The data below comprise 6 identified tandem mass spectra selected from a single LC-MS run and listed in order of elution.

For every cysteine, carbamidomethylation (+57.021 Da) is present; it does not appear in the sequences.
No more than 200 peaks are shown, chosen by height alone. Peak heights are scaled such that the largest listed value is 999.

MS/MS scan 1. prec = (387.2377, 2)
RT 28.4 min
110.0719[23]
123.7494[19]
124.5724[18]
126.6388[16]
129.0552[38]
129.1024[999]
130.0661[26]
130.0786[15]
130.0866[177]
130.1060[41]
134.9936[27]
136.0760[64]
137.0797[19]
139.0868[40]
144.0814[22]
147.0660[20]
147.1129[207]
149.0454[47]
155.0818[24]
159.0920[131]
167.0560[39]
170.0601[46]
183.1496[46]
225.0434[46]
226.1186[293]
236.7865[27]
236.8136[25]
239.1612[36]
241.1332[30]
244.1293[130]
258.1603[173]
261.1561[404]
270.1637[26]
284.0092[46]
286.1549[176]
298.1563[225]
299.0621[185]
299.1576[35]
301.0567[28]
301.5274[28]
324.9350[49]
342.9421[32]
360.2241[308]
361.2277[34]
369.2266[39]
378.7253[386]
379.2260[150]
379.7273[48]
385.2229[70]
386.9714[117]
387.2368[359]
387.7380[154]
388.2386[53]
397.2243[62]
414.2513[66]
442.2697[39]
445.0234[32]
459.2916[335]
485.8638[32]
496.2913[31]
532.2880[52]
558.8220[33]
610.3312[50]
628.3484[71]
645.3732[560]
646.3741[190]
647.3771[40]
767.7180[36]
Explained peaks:
129.1024,y1-H2O
645.3732,y5
261.1561,y2
378.7253,p-NH3^2+
387.2368,p^2+
459.2916,y4
360.2241,y3
298.1563,b2-NH3
147.1129,y1
646.3741,y5 iso1
130.0866,y1-NH3
286.1549,WV internal
258.1603,WV-CO internal
387.7380,p^2+ iso1
379.2260,p-NH3^2+ iso1
159.0920,imm(W)
244.1293,y2-NH3
628.3484,y5-NH3
385.2229,WVV internal
414.2513,b3
397.2243,b3-NH3
388.2386,p^2+ iso2
610.3312,b5-NH3
379.7273,p-NH3^2+ iso2
647.3771,y5 iso2
442.2697,y4-NH3
299.1576,b2-NH3 iso1
361.2277,y3 iso1
496.2913,b4-NH3
Proposed sequence: KWVVNK
Confidence: confident
Intensity explained: 76%; Bond coverage: 5 of 5; Stretches of unproven order: none

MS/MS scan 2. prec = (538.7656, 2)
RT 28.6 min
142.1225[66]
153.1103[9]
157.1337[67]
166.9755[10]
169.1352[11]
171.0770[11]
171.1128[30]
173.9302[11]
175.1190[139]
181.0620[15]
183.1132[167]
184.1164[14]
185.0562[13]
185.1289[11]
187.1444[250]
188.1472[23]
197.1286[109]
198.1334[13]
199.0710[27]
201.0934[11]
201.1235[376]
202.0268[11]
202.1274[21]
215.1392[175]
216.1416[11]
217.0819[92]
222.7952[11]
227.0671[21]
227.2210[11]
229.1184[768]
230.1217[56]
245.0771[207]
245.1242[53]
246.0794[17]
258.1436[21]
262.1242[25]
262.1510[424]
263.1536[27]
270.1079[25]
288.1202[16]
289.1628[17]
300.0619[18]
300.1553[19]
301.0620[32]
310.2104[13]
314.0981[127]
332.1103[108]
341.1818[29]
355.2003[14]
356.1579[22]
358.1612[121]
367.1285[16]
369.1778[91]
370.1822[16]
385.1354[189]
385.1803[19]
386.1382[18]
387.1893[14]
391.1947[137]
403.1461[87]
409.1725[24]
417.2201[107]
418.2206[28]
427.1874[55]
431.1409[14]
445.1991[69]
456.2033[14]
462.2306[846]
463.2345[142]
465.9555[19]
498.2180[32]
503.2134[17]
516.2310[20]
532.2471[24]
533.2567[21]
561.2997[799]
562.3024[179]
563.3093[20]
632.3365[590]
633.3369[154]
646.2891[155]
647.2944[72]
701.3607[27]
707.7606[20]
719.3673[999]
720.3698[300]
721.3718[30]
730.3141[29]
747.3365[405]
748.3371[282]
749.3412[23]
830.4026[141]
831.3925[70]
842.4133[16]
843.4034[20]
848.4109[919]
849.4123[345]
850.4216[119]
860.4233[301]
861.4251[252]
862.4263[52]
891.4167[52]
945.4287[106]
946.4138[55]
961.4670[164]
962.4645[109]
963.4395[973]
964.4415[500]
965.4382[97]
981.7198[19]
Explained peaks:
719.3673,y7
963.4395,y9
848.4109,y8
462.2306,y4
561.2997,y5
229.1184,b2
632.3365,y6
964.4415,y9 iso1
262.1510,y2
201.1235,a2
849.4123,y8 iso1
720.3698,y7 iso1
245.0771,DE internal
562.3024,y5 iso1
633.3369,y6 iso1
463.2345,y4 iso1
830.4026,y8-H2O
175.1190,y1
391.1947,y3
314.0981,DES-H2O internal
358.1612,b3
850.4216,y8 iso2
332.1103,DES internal
945.4287,y9-H2O
965.4382,y9 iso2
217.0819,ES internal
403.1461,DESA internal
831.3925,y8-NH3
230.1217,b2 iso1
946.4138,y9-NH3
427.1874,b4-H2O
245.1242,y2-NH3
498.2180,b5-H2O
171.1128,AV internal
721.3718,y7 iso2
199.0710,ES-H2O internal
263.1536,y2 iso1
701.3607,y7-H2O
270.1079,ESA-H2O internal
258.1436,SAV internal
202.1274,a2 iso1
227.0671,DE-H2O internal
516.2310,b5
563.3093,y5 iso2
300.1553,VAE internal
246.0794,DE internal iso1
288.1202,ESA internal
387.1893,ESAV internal
Proposed sequence: IDESAVAESR
Confidence: confident
Intensity explained: 73%; Bond coverage: 9 of 9; Stretches of unproven order: none

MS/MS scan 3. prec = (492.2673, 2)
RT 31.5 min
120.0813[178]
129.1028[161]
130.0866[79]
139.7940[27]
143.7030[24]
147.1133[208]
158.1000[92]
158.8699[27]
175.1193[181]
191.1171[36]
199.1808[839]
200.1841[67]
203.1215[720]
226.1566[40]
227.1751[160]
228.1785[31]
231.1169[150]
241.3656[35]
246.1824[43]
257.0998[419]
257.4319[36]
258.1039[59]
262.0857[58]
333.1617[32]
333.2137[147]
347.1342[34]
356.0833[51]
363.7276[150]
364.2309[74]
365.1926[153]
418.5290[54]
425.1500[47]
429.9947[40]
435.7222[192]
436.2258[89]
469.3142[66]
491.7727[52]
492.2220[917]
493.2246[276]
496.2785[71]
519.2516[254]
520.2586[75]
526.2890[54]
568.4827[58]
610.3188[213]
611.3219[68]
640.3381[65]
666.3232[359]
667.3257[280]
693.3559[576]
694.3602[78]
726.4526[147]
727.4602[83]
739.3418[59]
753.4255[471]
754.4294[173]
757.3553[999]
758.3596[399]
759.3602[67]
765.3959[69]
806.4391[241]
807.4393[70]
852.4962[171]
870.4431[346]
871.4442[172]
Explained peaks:
757.3553,y6
199.1808,a2
693.3559,y6-CH4SO
758.3596,y6 iso1
870.4431,y7
806.4391,y7-CH4SO
610.3188,y5
147.1133,y1
435.7222,y7^2+
871.4442,y7 iso1
129.1028,y1-H2O
227.1751,b2
333.2137,y3
436.2258,y7^2+ iso1
130.0866,y1-NH3
694.3602,y6-CH4SO iso1
496.2785,y4
807.4393,y7-CH4SO iso1
611.3219,y5 iso1
200.1841,a2 iso1
759.3602,y6 iso2
739.3418,y6-H2O
425.1500,M[+15.9949]NY internal
246.1824,y2
228.1785,b2 iso1
Proposed sequence: IIM[+15.9949]NYSVK
Confidence: confident
Intensity explained: 46%; Bond coverage: 7 of 7; Stretches of unproven order: none

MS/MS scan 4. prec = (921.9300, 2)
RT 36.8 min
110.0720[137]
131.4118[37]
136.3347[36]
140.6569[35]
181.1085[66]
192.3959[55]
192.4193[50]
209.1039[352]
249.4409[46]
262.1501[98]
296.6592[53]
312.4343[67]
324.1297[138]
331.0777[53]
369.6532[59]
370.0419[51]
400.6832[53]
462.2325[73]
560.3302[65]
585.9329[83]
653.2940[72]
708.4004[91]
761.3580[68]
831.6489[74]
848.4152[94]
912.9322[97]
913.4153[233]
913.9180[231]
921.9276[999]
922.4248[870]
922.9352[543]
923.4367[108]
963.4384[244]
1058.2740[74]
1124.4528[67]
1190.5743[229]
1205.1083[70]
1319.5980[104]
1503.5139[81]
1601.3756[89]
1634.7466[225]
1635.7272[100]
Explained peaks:
921.9276,p^2+
922.4248,p^2+ iso1
209.1039,b2
963.4384,y9
913.4153,p-NH3^2+
913.9180,p-NH3^2+ iso1
1190.5743,y11
1634.7466,y15
324.1297,b3
110.0720,imm(H)
1319.5980,y12
262.1501,y2
912.9322,p-H2O^2+
848.4152,y8
462.2325,y4
653.2940,b6
181.1085,a2
Proposed sequence: HADSLENIDESAVAESR
Confidence: confident
Intensity explained: 67%; Bond coverage: 8 of 16; Stretches of unproven order: H1-A2, S4-L5, N7-I8, E10-V13, A14-E15, S16-R17

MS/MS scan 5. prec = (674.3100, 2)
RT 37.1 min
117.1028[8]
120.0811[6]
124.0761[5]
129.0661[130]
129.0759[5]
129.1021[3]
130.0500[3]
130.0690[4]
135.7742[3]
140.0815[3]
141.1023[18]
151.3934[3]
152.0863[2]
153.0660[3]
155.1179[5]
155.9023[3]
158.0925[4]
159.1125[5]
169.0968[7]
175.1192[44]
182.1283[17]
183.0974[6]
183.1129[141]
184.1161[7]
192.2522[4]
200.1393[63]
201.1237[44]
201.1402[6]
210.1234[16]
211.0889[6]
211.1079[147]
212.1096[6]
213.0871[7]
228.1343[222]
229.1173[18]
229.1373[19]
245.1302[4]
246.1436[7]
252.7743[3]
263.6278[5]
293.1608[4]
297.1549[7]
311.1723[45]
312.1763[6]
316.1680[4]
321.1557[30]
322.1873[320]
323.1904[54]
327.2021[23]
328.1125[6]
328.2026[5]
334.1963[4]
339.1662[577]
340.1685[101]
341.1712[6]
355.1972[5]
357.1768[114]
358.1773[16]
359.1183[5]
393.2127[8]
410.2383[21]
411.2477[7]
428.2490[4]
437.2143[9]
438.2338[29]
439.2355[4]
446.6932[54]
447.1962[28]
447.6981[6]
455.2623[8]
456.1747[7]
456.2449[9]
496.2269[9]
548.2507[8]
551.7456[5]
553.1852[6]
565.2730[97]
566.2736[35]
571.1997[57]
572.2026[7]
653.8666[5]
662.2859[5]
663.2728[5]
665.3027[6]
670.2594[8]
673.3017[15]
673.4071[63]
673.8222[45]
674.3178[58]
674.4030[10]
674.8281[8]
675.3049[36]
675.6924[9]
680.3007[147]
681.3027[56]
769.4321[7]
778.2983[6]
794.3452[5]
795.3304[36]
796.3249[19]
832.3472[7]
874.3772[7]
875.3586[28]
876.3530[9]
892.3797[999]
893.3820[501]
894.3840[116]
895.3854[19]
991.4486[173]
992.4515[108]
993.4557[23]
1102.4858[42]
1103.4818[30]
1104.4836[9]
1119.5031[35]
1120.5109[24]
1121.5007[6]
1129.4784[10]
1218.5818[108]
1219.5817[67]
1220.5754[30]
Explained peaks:
892.3797,y7
339.1662,b3-H2O
893.3820,y7 iso1
322.1873,y2
228.1343,VQ internal
991.4486,y8
211.1079,b2-H2O
680.3007,y5
894.3840,y7 iso2
357.1768,b3
992.4515,y8 iso1
1218.5818,y10
340.1685,b3-H2O iso1
565.2730,y4
1219.5817,y10 iso1
200.1393,VQ-CO internal
571.1997,PDDQD internal
681.3027,y5 iso1
446.6932,y7^2+
323.1904,y2 iso1
201.1237,a2
175.1192,y1
1102.4858,y9-NH3
795.3304,y6
1119.5031,y9
566.2736,y4 iso1
1220.5754,y10 iso2
1103.4818,y9-NH3 iso1
438.2338,b4-H2O
447.1962,y7^2+ iso1
875.3586,y7-NH3
1120.5109,y9 iso1
327.2021,VQV internal
993.4557,y8 iso2
895.3854,y7 iso3
229.1373,VQ internal iso1
229.1173,b2
358.1773,b3 iso1
456.2449,b4
1104.4836,y9-NH3 iso2
496.2269,y8^2+
437.2143,y3
548.2507,y4-NH3
572.2026,PDDQD internal iso1
213.0871,PD internal
456.1747,PDDQ internal
874.3772,y7-H2O
212.1096,b2-H2O iso1
665.3027,p-H2O^2+
778.2983,y6-NH3
120.0811,imm(F)
328.1125,PDD internal
341.1712,b3-H2O iso2
201.1402,VQ-CO internal iso1
447.6981,y7^2+ iso2
663.2728,y5-NH3
551.7456,y9-NH3^2+
328.2026,VQV internal iso1
359.1183,DDQ internal
662.2859,y5-H2O
439.2355,b4-H2O iso1
428.2490,a4
158.0925,y1-NH3
130.0500,b1
Proposed sequence: [+42.0106]-SVQVPDDQDFR
Confidence: probable
Intensity explained: 84%; Bond coverage: 10 of 10; Stretches of unproven order: none

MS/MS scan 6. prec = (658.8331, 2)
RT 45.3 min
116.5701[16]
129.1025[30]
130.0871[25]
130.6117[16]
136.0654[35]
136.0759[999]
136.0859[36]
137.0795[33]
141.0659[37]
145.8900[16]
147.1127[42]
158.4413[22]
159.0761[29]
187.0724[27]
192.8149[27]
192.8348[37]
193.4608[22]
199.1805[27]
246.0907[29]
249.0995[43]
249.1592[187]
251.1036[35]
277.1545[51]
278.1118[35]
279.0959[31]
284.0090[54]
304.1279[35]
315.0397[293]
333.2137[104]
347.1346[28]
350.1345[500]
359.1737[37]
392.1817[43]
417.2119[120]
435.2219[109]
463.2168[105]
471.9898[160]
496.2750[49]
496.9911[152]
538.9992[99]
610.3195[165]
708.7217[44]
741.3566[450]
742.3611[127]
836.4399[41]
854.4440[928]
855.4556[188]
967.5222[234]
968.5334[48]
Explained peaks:
136.0759,imm(Y)
854.4440,y7
350.1345,b3
741.3566,y6
967.5222,y8
249.1592,YI-CO internal
610.3195,y5
742.3611,y6 iso1
435.2219,a4
463.2168,b4
333.2137,y3
277.1545,YI internal
496.2750,y4
968.5334,y8 iso1
392.1817,DYI internal
147.1127,y1
836.4399,y7-H2O
359.1737,IMN internal
278.1118,NY internal
251.1036,YS internal
137.0795,imm(Y) iso1
279.0959,DY internal
129.1025,y1-H2O
246.0907,MN internal
159.0761,a2
187.0724,b2
130.0871,y1-NH3
Proposed sequence: ADYIIMNYSVK
Confidence: confident
Intensity explained: 75%; Bond coverage: 8 of 10; Stretches of unproven order: A1-D2, S9-V10

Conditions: The sample was taken from Homo sapiens. Note that fragmentation was by HCD.